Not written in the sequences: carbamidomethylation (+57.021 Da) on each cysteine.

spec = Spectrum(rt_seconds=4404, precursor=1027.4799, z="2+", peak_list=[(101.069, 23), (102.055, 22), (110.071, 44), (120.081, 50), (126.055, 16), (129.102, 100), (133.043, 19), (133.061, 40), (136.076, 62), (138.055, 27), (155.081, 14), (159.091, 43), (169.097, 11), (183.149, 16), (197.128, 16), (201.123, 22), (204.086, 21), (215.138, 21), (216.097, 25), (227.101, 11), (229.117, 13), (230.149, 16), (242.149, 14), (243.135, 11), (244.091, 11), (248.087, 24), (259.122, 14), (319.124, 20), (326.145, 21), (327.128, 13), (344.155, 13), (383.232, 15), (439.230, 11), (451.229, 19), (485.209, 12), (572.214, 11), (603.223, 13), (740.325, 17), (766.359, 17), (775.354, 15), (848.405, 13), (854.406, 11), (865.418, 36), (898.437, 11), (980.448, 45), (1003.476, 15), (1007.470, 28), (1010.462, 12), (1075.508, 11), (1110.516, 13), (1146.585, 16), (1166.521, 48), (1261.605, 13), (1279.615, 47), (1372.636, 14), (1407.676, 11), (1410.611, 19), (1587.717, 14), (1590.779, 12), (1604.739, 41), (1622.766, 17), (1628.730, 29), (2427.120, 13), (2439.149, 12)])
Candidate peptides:
- TKVCNYVDWIQNTIADN, 90%
PTMs: only the fixed ones
Theoretical neutral mass: 2052.9575 Da
Mass error: -6.0 ppm
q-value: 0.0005
Protein: Anionic trypsin-2 (Prss2, P07146)
Residues: 230-246
Organism: Mus musculus
Marked peaks:
133.04 → imm(C(cam))
133.06 → y1
136.08 → imm(Y)
159.09 → imm(W)
230.15 → b2
248.09 → y2
319.12 → y3
326.15 → internal QNT-H2O
344.16 → internal QNT
766.36 → b6
775.35 → y7
848.41 → b7-NH3
865.42 → b7
980.45 → b8
1166.52 → b9
1261.61 → b10-H2O
1279.62 → b10
1407.68 → b11
1604.74 → b13-H2O
1622.77 → b13

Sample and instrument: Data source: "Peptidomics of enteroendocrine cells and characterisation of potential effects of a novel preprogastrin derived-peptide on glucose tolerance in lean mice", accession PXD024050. Sample origin: Mus musculus. The spectra come from peptides that were not subjected to protease digestion. The spectra were recorded on Q Exactive.